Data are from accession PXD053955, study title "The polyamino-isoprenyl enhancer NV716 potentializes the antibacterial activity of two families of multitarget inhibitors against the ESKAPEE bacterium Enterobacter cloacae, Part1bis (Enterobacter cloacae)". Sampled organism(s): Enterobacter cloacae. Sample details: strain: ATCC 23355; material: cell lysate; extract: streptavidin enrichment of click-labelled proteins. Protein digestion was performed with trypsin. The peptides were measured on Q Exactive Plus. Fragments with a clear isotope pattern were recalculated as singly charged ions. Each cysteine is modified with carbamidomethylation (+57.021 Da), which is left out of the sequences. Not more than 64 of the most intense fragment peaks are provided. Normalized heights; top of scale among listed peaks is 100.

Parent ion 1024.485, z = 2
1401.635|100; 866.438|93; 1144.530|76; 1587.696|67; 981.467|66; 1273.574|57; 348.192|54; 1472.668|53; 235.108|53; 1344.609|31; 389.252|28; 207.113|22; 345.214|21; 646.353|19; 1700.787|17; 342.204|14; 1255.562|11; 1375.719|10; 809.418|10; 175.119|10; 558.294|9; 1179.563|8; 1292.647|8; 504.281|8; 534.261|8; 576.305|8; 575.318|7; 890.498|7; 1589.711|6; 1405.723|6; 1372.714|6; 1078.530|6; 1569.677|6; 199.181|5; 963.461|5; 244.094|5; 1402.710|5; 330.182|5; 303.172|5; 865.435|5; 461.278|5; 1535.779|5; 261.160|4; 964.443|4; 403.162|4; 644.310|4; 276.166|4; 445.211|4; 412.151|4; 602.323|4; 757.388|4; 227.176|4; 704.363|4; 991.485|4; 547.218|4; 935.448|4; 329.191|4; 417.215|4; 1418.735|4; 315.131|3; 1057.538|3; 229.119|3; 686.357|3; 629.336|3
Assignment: SFLLDAGAEYN(+0.98)GYAADLTR
ID confidence: 0.99
Close rivals: none
Modified residues: deamidation on N11
Elemental formula: C91H134N22O32
Monoisotopic mass: 2046.9535 Da
Stretches of unproven order: S1-F2
Fragment assignments: 175.119 (y1), 199.181 (internal LL-CO), 207.113 (a2), 227.176 (internal LL), 229.119 (internal LD), 235.108 (b2), 244.094 (internal DAG), 261.160 (internal FL), 276.166 (y2), 315.131 (internal DAGA), 330.182 (b3-H2O), 342.204 (internal LLD), 348.192 (b3), 389.252 (y3), 461.278 (b4), 504.281 (y4), 558.294 (b5-H2O), 575.318 (y5), 576.305 (b5), 629.336 (b6-H2O), 646.353 (y6), 686.357 (b7-H2O), 704.363 (b7), 757.388 (b8-H2O), 809.418 (y7), 866.438 (y8), 963.461 (y9-H2O), 964.443 (y9-NH3), 981.467 (y9), 1144.530 (y10), 1255.562 (y11-H2O), 1273.574 (y11), 1344.609 (y12), 1401.635 (y13), 1472.668 (y14), 1569.677 (y15-H2O), 1587.696 (y15), 1700.787 (y16)